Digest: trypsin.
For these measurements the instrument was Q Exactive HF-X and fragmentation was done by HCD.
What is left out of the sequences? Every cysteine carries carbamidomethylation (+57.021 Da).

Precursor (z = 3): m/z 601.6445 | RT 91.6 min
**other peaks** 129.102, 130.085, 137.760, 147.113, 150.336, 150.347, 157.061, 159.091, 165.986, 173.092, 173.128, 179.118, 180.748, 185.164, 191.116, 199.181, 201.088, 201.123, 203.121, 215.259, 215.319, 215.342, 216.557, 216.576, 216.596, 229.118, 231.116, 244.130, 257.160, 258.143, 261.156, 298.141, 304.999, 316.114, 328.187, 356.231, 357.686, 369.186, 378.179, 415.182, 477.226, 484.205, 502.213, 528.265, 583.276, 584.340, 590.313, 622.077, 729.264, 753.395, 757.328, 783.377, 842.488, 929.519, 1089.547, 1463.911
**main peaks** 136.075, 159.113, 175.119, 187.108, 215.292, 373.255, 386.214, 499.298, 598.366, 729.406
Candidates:
1. SVAEDVICSIMVLPNR (confident)
Mods: only the fixed ones | Formula: C76H131N21O25S2 | Monoisotopic mass: 1801.9066 Da | Mass error: +2.8 ppm | Share of listed intensity explained: 55% | Backbone bonds with an ion: 11 of 15 | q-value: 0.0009 | Precursor neutral mass: 1801.912 Da
Fragment matches: 159.113 -> a2+, 173.092 -> internal AE-CO, 173.128 -> internal SI-CO, 175.119 -> y1+, 187.108 -> b2+, 201.088 -> internal AE, 201.123 -> internal SI, 203.121 -> internal MV-CO, 231.116 -> internal MV, 258.143 -> b3+, 316.114 -> internal AED, 328.187 -> internal DVI, 369.186 -> y3-NH3+, 386.214 -> y3+, 415.182 -> internal VAED, 484.205 -> b5-H2O+, 499.298 -> y4+, 502.213 -> b5+, 583.276 -> b6-H2O+, 598.366 -> y5+, 729.406 -> y6+, 842.488 -> y7+, 929.519 -> y8+, 1089.547 -> y9+